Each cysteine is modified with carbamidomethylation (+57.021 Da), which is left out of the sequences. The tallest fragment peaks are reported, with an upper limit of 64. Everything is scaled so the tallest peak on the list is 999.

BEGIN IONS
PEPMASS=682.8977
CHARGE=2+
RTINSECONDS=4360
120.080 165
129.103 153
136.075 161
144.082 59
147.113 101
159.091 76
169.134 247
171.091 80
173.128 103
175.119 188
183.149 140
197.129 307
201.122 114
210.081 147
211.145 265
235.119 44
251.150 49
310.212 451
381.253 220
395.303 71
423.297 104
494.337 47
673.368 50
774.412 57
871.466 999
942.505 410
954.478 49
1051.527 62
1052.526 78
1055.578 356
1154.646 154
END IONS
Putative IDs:
#1 IPVLAPTAVQAER, 99%
PTMs: none
Mass error: -1.1 ppm
Intensity explained: 74%
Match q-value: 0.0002
Order not shown by the fragments: I1-P2, A8-E12
Fragment ions: PV-CO internal = 169.134; y1 = 175.119; a2 = 183.149; PV internal = 197.129; b2 = 211.145; b3 = 310.212; PVLA internal = 381.253; a4 = 395.303; b4 = 423.297; b5 = 494.337; y6 = 673.368; y7 = 774.412; y8 = 871.466; y9 = 942.505; y10 = 1055.578; y11 = 1154.646

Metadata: Sample source (organism): Rattus norvegicus. Recorded for this sample: material: neonatal cardiomyocyte and sympathetic neuron co-culture cells; treatment: co-culture with sympathetic stellate neurons. Digested with trypsin. Run on Q Exactive.